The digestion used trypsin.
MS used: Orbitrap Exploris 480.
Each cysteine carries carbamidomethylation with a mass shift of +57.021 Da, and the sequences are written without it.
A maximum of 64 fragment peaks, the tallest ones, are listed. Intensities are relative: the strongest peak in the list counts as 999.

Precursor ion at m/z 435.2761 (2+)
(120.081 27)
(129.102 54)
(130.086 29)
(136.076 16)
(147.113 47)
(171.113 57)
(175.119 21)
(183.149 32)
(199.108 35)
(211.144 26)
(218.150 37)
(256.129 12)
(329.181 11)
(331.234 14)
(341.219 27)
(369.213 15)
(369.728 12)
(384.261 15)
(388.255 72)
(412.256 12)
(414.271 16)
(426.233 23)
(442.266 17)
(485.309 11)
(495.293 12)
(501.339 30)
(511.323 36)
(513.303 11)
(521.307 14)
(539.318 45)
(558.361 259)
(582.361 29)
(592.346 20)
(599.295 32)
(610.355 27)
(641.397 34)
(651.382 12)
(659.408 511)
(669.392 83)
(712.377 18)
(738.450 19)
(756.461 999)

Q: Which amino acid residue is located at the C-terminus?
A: Residue: lysine (K).

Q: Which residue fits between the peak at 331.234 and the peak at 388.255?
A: The spacing of 57.021 matches glycine (G), whose residue mass is 57.021.

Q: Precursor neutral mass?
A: Taking the proton mass 1.00728 off the m/z and then multiplying by 2 gives 868.538 Da.

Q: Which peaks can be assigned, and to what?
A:
147.113 y1 +K
218.150 y2 +A
331.234 y3 +L
388.255 y4 +G
501.339 y5 +I
558.361 y6 +G
659.408 y7 +T
756.461 y8 +P
211.144 b2 +IP
369.213 b4 +TG
539.318 b6 +IG
129.102 y1-18
130.086 y1-17
641.397 y7-18
738.450 y8-18
369.728 y8-18^2
521.307 b6-18
183.149 a2
341.219 a4
511.323 a6
171.113 internal-GI
199.108 internal-PT
256.129 internal-PTG
329.181 internal-TGIG
426.233 internal-PTGIG

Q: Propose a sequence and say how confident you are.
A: IPTGIGLAK
Chance of being right: 99%

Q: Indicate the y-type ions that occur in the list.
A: y1, y2, y3, y4, y5, y6, y7 and y8.

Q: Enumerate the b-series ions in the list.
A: b2, b4 and b6.